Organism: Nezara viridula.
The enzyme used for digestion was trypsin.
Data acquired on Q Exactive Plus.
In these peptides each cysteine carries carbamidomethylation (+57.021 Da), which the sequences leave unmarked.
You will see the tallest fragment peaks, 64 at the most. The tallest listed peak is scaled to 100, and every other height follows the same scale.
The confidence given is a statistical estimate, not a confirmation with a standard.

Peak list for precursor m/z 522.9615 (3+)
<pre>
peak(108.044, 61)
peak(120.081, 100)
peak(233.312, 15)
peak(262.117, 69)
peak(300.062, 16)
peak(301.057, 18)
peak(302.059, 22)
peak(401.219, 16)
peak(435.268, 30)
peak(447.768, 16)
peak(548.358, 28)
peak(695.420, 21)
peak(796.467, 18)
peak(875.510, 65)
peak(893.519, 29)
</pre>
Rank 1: FNIAEVPTFLFLR (confidence 99%)
Mods: none | Chemical formula: C77H115N17O18 | Intensity explained: 69% | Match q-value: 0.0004 | Source protein: Thioredoxin domain-containing protein (NEZAVI_LOCUS12523, A0A9P0HL61) | Precursor neutral mass: 1565.863 Da | Residues the ladder does not order: F1-N2, I3-V6, F11-R13
Fragment matches:
<pre>
peak(108.044, 61) = unknown
peak(120.081, 100) = imm F
peak(233.312, 15) = unknown
peak(262.117, 69) = b(2)+
peak(300.062, 16) = unknown
peak(301.057, 18) = unknown
peak(302.059, 22) = unknown
peak(401.219, 16) = unknown
peak(435.268, 30) = y(3)+
peak(447.768, 16) = unknown
peak(548.358, 28) = y(4)+
peak(695.420, 21) = y(5)+
peak(796.467, 18) = y(6)+
peak(875.510, 65) = y(7)-H2O+
peak(893.519, 29) = y(7)+
</pre>